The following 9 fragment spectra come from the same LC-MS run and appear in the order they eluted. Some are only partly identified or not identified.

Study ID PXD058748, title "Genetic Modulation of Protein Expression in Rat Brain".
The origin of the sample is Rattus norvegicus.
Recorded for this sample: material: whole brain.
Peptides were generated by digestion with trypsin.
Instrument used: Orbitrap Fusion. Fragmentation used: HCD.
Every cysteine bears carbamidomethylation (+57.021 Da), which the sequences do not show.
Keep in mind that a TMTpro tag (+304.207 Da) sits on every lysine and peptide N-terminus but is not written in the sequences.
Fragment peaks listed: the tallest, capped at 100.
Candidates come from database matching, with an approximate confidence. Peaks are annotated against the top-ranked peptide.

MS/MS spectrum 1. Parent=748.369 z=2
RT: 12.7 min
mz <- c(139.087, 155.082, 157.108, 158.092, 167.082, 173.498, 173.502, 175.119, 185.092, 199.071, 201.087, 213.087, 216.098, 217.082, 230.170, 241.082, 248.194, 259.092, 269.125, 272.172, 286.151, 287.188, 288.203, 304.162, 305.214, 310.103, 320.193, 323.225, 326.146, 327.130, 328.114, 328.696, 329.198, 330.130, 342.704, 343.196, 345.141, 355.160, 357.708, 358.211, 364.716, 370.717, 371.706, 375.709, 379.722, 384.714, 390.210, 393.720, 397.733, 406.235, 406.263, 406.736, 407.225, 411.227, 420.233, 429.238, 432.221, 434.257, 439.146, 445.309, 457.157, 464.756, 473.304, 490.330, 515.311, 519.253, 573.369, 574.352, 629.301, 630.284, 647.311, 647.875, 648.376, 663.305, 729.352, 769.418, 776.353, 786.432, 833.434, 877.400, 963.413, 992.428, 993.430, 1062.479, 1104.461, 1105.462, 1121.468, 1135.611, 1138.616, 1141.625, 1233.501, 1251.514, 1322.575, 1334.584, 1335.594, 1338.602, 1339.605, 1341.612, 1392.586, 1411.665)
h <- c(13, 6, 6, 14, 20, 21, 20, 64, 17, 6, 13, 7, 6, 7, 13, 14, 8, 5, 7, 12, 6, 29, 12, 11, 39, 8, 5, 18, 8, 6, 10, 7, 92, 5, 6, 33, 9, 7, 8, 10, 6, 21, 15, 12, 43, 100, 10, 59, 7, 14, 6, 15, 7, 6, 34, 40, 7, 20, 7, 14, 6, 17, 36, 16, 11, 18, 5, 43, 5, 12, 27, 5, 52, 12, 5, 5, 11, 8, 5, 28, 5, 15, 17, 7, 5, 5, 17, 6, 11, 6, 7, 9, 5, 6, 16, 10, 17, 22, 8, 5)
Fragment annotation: y1 +R = 175.119; y3 +SQ = 390.210; y4 +E = 519.253; y6 +SG = 663.305; y9 +NGE = 963.413; y10 +V = 1062.479; b1 +E = 434.257; b5 = 833.434; y1-H2O = 157.108; y1-NH3 = 158.092; y2-NH3 = 286.151; b2-H2O = 515.311; a1 = 406.263; tag ion = 305.214
Hits: {"EVNGESGESQR": "favoured, 80%"}

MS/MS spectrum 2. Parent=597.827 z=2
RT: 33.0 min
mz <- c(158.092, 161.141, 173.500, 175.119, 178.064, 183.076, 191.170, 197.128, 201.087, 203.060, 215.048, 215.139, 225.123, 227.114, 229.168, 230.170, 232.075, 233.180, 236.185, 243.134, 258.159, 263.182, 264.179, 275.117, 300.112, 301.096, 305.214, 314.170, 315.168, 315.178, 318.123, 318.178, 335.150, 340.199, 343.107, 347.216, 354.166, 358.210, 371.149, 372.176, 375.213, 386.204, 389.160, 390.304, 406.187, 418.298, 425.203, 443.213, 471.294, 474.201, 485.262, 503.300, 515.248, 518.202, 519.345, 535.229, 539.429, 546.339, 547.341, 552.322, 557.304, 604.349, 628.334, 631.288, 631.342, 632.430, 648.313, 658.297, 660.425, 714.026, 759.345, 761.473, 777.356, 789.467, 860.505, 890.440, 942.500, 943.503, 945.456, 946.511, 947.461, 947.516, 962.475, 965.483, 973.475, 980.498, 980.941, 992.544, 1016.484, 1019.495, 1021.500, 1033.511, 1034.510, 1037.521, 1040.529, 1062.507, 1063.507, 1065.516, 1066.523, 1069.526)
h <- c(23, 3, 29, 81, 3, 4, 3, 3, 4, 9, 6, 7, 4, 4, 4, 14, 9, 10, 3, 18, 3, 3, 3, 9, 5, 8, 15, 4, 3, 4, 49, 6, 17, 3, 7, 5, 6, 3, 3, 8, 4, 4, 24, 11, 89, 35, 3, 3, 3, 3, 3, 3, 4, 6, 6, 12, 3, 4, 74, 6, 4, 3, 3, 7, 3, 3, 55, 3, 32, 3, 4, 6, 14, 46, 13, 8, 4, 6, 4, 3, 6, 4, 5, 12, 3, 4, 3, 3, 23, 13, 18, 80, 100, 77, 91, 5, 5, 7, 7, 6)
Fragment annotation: y1 +R = 175.119; y2 +C = 335.150; y3 +A = 406.187; y4 +E = 535.229; y5 +L = 648.313; y6 +E = 777.356; b1 +L = 418.298; b2 +E = 547.341; b3 +L = 660.425; b4 +E = 789.467; b5 +A = 860.505; y1-NH3 = 158.092; y2-NH3 = 318.123; y3-NH3 = 389.160; y4-NH3 = 518.202; y5-NH3 = 631.288; y6-H2O = 759.345; a1 = 390.304; a2 = 519.345; a3 = 632.430; a4 = 761.473; int(EA-H2O) = 183.076; int(EA) = 201.087; int(EL-CO) = 215.139; int(EL-H2O) = 225.123; int(AC) = 232.075; int(EL) = 243.134; int(LEA) = 314.170; int(ELE-H2O) = 354.166; int(ELE) = 372.176; int(ELEA) = 443.213; int(LEAC) = 474.201; tag ion = 305.214
Hits: {"LELEACR": "uncertain, 55%"}

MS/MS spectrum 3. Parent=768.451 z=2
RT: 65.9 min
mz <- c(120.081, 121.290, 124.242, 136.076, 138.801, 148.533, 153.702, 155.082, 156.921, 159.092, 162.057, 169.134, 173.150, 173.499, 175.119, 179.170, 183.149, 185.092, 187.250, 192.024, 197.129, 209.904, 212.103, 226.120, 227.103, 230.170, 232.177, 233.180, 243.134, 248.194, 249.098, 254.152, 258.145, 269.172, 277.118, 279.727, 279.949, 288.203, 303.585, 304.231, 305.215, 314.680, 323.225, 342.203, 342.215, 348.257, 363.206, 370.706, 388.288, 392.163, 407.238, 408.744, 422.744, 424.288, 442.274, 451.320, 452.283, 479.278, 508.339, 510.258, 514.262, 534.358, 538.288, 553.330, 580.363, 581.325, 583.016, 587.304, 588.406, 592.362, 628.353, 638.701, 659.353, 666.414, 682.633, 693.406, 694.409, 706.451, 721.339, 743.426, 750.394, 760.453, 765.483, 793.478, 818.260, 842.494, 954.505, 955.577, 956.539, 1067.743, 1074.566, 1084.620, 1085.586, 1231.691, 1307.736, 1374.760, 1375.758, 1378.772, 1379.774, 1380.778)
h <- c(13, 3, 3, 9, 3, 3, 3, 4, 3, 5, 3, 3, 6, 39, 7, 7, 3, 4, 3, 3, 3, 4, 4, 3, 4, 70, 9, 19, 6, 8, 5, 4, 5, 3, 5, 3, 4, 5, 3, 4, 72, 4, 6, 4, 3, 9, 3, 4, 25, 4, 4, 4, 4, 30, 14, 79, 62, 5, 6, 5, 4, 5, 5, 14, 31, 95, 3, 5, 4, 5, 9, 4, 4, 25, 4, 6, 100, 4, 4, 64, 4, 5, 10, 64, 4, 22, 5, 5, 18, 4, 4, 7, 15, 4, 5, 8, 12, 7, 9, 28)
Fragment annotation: nothing assigned
Hits: none found

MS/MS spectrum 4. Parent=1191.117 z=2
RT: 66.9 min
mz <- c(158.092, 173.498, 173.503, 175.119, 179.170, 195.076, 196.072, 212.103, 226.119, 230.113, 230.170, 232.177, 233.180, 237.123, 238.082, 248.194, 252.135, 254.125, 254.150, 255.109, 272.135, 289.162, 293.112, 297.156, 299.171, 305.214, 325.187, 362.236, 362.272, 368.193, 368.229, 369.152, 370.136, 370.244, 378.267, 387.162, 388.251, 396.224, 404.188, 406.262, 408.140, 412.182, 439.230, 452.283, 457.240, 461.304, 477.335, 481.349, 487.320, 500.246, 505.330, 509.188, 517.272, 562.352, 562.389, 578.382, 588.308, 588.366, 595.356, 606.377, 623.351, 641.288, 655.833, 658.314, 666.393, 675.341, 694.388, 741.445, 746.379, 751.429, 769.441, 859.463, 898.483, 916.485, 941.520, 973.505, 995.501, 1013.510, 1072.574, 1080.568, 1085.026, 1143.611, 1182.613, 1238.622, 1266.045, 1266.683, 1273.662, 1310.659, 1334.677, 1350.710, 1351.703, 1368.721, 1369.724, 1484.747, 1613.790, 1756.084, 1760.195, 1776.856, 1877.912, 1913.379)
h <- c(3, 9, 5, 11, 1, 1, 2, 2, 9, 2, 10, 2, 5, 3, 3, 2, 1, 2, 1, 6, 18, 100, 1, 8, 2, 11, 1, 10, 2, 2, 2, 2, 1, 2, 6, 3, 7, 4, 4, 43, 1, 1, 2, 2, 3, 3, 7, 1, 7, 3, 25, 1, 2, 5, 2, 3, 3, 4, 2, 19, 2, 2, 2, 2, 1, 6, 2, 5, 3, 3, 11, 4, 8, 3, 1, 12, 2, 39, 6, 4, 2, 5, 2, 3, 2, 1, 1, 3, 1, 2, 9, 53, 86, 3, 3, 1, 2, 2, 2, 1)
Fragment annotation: y1 +R = 175.119; y2 +N = 289.162; y3 +D = 404.188; y4 +L = 517.272; y5 +A = 588.308; y6 +S = 675.341; y7 +A = 746.379; y8 +L = 859.463; y9 +G = 916.485; y10 +G = 973.505; y11 +V = 1072.574; y12 +A = 1143.611; y14 +PQ = 1368.721; b1 +T = 406.262; b2 +V = 505.330; b3 +T = 606.377; b4 +Y = 769.441; b5 +E = 898.483; b6 +D = 1013.510; b8 +PQ = 1238.622; y1-NH3 = 158.092; y2-NH3 = 272.135; y3-NH3 = 387.162; y4-NH3 = 500.246; y6-NH3 = 658.314; y14-H2O = 1350.710; y14-NH3 = 1351.703; b2-H2O = 487.320; b3-H2O = 588.366; b4-H2O = 751.429; b6-H2O = 995.501; a1 = 378.267; a2 = 477.335; a3 = 578.382; a4 = 741.445; precursor-NH3 2+ = 1182.613; int(ASA-H2O) = 212.103; int(PQ) = 226.119; int(ASA) = 230.113; int(YE) = 293.112; int(PQA) = 297.156; int(QAV) = 299.171; int(PQAV) = 396.224; int(YED) = 408.140; int(DPQA) = 412.182; int(TYED) = 509.188; tag ion = 305.214; y14 isotope = 1369.724
Hits: {"TVTYEDPQAVGGLASALDNR": "secure, 99%"}

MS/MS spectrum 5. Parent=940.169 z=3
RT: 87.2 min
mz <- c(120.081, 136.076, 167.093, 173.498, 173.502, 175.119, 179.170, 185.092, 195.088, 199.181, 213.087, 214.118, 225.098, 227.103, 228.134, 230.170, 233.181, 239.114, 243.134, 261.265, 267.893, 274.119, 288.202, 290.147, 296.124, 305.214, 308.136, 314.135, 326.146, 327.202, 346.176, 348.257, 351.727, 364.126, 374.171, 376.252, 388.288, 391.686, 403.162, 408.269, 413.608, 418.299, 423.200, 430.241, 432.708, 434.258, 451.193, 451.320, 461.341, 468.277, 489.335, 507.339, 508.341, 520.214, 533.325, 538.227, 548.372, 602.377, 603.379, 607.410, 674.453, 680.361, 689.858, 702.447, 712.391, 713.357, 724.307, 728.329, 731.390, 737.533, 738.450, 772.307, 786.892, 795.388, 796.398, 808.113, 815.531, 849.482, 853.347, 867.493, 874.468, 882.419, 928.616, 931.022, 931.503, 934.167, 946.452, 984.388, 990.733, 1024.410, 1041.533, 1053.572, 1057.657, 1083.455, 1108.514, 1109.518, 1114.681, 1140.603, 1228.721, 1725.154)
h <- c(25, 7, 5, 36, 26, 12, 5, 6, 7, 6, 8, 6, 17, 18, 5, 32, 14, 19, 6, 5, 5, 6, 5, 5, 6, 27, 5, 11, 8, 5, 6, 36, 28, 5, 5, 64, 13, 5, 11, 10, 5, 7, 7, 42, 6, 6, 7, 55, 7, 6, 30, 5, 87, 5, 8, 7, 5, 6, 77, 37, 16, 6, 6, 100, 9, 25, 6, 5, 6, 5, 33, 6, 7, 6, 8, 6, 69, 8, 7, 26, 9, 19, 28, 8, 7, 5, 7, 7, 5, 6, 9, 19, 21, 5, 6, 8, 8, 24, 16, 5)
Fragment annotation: y1 +K = 451.320; y2 +G = 508.341; y3 +V = 607.410; y4 +M = 738.450; y5 +E = 867.493; y6 +W = 1053.572; y7 +S = 1140.603; y9 2+ +TH = 689.858; b1 +A = 376.252; b2 +I = 489.335; b3 +N = 603.379; b4 +V = 702.447; b5 +L = 815.531; b6 +L = 928.616; b7 +E = 1057.657; b8 +G = 1114.681; b9 +N = 1228.721; y5-H2O = 849.482; y11-H2O 2+ = 786.892; b14-H2O 2+ = 874.468; a1 = 348.257; a2 = 461.341; a4 = 674.453; precursor-H2O 3+ = 934.167; int(PD-CO) = 185.092; int(PD) = 213.087; int(NV) = 214.118; int(HS) = 225.098; int(IN) = 228.134; int(TH) = 239.114; int(LE) = 243.134; int(SW) = 274.119; int(PDT-H2O) = 296.124; int(THS-H2O) = 308.136; int(PDT) = 314.135; int(THS) = 326.146; int(INV) = 327.202; int(SWE) = 403.162; int(PDTH) = 451.193; int(PDTHS) = 538.227; int(PDTHSW) = 724.307; tag ion = 305.214
Hits: {"AINVLLEGNPDTHSWEMVGK": "secure, 99%"}

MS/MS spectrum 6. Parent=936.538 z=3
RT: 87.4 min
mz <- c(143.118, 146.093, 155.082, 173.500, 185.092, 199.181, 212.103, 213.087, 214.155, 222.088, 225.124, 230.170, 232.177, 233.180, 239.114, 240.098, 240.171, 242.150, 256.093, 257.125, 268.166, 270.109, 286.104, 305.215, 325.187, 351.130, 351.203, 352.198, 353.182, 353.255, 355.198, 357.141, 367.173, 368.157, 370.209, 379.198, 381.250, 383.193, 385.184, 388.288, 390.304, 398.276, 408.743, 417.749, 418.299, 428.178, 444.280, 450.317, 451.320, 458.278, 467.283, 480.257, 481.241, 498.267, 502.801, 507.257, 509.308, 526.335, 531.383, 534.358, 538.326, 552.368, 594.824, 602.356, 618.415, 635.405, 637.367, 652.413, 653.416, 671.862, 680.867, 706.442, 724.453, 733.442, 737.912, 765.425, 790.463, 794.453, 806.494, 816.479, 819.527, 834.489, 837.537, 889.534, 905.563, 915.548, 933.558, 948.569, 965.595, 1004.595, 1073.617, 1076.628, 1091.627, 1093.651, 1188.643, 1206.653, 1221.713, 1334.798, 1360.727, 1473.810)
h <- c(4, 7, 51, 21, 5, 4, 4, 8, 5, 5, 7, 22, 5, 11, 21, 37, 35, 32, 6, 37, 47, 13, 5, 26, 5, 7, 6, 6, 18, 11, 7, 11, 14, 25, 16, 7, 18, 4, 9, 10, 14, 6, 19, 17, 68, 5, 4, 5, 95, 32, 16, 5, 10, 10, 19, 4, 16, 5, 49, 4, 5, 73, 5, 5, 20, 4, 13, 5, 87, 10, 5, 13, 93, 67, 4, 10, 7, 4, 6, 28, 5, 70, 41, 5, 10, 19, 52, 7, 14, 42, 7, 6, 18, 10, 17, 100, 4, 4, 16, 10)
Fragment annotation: y1 +K = 451.320; y2 +T = 552.368; y3 +T = 653.416; y4 +A = 724.453; y5 +L = 837.537; y6 +Q = 965.595; y7 +Q = 1093.651; y8 +Q = 1221.713; y9 +L = 1334.798; b1 +L = 418.299; b2 +L = 531.383; b3 +S = 618.415; b4 +D = 733.442; b5 +T = 834.489; b6 +V = 933.558; b7 +A = 1004.595; b8 +S = 1091.627; b9 +D = 1206.653; b11 +PG = 1360.727; b12 +I = 1473.810; y2-H2O = 534.358; y3-H2O = 635.405; y4-H2O = 706.442; y5-H2O = 819.527; y6-NH3 = 948.569; y7-NH3 = 1076.628; y7-H2O 2+ = 538.326; y8-H2O 2+ = 602.356; b5-H2O = 816.479; b6-H2O = 915.548; b8-H2O = 1073.617; b9-H2O = 1188.643; a1 = 390.304; a5 = 806.494; a6 = 905.563; int(PG) = 155.082; int(DP-CO) = 185.092; int(DP) = 213.087; int(LQ-CO) = 214.155; int(LQ) = 242.150; int(QQ) = 257.125; int(PGI) = 268.166; int(DPG) = 270.109; int(SDPG) = 357.141; int(LQQ) = 370.209; int(PGIL) = 381.250; int(DPGI) = 383.193; int(QQQ) = 385.184; int(LQQQ) = 498.267; int(PGILQ) = 509.308; int(PGILQQ) = 637.367; tag ion = 305.215
Hits: {"LLSDTVASDPGILQQQLATTK": "secure, 99%"}

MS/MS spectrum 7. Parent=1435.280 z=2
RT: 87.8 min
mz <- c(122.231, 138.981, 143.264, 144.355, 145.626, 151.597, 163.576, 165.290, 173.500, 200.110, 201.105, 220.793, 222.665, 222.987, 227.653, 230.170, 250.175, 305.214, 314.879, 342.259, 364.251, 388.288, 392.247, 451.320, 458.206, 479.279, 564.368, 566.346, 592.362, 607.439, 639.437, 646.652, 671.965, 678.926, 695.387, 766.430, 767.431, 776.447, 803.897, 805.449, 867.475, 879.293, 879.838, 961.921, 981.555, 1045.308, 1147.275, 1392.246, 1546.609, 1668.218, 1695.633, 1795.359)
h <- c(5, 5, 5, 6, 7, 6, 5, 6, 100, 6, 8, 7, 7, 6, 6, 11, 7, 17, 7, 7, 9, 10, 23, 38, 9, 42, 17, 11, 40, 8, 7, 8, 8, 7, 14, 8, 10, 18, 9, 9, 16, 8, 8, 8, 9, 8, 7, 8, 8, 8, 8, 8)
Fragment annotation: y1 +K = 451.320; y2 +D = 566.346; y3 +E = 695.387; y4 +A = 766.430; y5 +T = 867.475; b1 +S = 392.247; b2 +S = 479.279; b3 +L = 592.362; b5 +PS = 776.447; a1 = 364.251; a3 = 564.368; int(PMSAA) = 458.206; tag ion = 305.214
Hits: {"SSLPSPMSAALSSQQLLTAEDK": "probable, 90%"}

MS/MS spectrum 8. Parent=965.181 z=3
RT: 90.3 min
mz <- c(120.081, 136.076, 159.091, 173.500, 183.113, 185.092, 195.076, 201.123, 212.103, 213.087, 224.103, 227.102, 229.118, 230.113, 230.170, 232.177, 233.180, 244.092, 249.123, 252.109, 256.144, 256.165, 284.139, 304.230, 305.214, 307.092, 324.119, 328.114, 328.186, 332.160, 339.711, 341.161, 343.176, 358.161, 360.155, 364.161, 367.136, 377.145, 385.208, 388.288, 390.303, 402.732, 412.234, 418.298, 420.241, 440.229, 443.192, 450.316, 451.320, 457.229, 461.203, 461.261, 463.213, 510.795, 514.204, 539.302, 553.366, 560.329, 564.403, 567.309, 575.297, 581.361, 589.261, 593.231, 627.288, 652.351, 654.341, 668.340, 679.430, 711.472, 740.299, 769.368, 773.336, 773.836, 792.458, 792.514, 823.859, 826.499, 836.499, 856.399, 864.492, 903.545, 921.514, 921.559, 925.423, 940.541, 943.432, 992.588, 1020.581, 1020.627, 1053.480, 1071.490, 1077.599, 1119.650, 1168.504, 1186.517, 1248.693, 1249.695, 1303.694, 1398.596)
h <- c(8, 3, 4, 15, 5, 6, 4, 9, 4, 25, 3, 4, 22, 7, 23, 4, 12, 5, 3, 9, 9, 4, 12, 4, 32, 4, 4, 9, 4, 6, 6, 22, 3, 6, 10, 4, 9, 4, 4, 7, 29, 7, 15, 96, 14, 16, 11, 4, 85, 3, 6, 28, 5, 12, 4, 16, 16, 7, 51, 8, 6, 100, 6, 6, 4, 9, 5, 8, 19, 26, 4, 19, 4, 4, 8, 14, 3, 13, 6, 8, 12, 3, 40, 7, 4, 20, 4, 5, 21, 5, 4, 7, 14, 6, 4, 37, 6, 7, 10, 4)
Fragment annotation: y1 +K = 451.320; y2 +L = 564.403; y3 +F = 711.472; y4 +D = 826.499; y5 +N = 940.541; y6 +H = 1077.599; y6 2+ = 539.302; y8 +PE = 1303.694; y8 2+ = 652.351; b1 +L = 418.298; b2 +Y = 581.361; b4 +PW = 864.492; b5 +G = 921.514; b6 +V = 1020.581; b7 +V = 1119.650; b8 +E = 1248.693; a1 = 390.303; a2 = 553.366; a4 = 836.499; a6 = 992.588; int(VE-CO) = 201.123; int(NP) = 212.103; int(PE) = 227.102; int(VE) = 229.118; int(EN) = 244.092; int(HN) = 252.109; int(PW-CO) = 256.144; int(GVV) = 256.165; int(PW) = 284.139; int(VVE) = 328.186; int(PWG) = 341.161; int(WGV) = 343.176; int(EVE) = 358.161; int(PEH) = 364.161; int(HND) = 367.136; int(NDF) = 377.145; int(GVVE) = 385.208; int(PWGV) = 440.229; int(VEVE) = 457.229; int(HNDF) = 514.204; int(PEHND) = 593.231; int(PWGVVE) = 668.340; int(PEHNDF) = 740.299; Imm-F = 120.081; Imm-Y = 136.076; Imm-W = 159.091; tag ion = 305.214; b8 isotope = 1249.695
Hits: {"LYPWGVVEVENPEHNDFLK": "secure, 99%"}

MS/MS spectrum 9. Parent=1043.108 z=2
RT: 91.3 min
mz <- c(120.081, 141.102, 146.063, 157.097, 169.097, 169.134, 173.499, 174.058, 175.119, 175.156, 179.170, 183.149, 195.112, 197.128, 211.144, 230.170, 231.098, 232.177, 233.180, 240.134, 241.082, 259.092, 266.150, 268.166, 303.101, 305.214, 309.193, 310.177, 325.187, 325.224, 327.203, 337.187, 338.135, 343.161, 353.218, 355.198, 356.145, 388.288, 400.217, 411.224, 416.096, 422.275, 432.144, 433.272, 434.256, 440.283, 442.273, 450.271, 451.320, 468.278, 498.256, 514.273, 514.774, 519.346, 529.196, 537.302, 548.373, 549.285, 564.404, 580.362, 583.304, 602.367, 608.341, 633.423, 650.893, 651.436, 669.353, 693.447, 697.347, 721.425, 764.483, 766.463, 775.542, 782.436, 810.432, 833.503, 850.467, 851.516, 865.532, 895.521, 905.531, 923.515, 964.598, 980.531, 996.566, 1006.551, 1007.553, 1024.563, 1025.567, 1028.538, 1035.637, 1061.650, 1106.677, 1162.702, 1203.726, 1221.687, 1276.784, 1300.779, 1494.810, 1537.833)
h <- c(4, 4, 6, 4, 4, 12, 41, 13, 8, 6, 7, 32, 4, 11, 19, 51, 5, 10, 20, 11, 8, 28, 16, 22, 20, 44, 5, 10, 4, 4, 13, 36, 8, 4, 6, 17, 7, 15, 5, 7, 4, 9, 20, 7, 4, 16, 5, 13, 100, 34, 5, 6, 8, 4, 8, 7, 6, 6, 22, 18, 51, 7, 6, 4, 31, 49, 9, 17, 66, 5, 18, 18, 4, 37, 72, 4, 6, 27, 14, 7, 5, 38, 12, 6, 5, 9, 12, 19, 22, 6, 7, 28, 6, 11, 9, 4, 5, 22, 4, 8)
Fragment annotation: y1 +K = 451.320; y2 +L = 564.404; y3 +S = 651.436; y4 +D = 766.463; y5 +V = 865.532; y6 +V = 964.598; y7 +P = 1061.650; y8 +T = 1162.702; b1 +Y = 468.278; b2 +D = 583.304; b3 +N = 697.347; b4 +L = 810.432; b5 +I = 923.515; b6 +T = 1024.563; y3-H2O = 633.423; b6-H2O = 1006.551; a1 = 440.283; a3 = 669.353; a4 = 782.436; a5 = 895.521; a6 = 996.566; int(DNL) = 343.161; int(PVVD) = 411.224; int(PVVDS) = 498.256; tag ion = 305.214; b6 isotope = 1025.567
Hits: {"YDNLITPVVDSLK": "secure, 99%"}